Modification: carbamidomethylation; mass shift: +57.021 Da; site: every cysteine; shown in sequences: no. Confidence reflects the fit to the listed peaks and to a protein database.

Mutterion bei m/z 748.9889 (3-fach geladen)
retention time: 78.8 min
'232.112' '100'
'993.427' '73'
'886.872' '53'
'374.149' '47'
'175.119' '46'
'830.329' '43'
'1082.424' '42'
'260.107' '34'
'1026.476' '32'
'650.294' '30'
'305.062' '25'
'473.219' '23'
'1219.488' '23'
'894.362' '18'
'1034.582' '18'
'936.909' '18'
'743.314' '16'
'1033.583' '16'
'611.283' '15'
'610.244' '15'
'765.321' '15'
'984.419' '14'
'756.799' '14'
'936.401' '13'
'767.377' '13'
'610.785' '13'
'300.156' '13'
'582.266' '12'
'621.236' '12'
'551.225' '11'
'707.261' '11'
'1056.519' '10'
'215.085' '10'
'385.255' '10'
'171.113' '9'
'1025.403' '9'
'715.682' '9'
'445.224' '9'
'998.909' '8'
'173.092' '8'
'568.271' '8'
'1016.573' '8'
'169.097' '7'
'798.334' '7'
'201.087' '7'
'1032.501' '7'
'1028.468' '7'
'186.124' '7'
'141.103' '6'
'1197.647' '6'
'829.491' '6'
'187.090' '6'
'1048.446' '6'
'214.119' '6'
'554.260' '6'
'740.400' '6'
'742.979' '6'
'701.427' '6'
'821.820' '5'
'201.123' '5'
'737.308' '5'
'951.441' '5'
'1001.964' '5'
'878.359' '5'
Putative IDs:
#1 CVNVIFVGDHGMEDVTCDR + a sodium ion in place of a proton (+21.982 Da) (site open) - 0.90
Protein match: Autotaxin (Enpp2, Q9R1E6); Organism: Mus musculus; Observed mass: 2243.945 Da
Peak assignments:
- y1, 175.119
- internal VN-CO, 186.124
- internal VT, 201.123
- internal VN, 214.119
- a2, 232.112
- b2, 260.107
- b3, 374.149
- a4, 445.224
- b4, 473.219
- y4, 551.225
- b10++, 582.266
- y10++, 610.244
- b11++, 610.785
- b11++ M+1, 611.283
- y5, 650.294
- y12++, 707.261
- precursor-H2O+++, 742.979
- precursor-NH3+++, 743.314
- y13++, 756.799
- y6, 765.321
- b14++, 798.334
- y14-NH3++, 821.820
- y14++, 830.329
- y15-NH3++, 878.359
- y15++, 886.872
- y7, 894.362
- y16++, 936.401
- y16++ M+1, 936.909
- y17-H2O++, 984.419
- y17++, 993.427
- y8, 1025.403
- b9, 1026.476
- y9, 1082.424
- y10, 1219.488

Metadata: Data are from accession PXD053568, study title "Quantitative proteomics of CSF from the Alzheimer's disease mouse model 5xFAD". The analysed material came from Mus musculus. The study tests how amyloid pathology in the 5xFAD Alzheimer's disease mouse model changes the cerebrospinal fluid proteome, using an improved CSF collection method. CSF from 7-month-old 5xFAD mice and wild-type littermates (n = 5 each) was analysed by label-free LC-MS/MS with both data-dependent and data-independent acquisition. Sample details: material: cerebrospinal fluid. The proteins underwent trypsin digestion. Acquired on Q Exactive HF with HCD.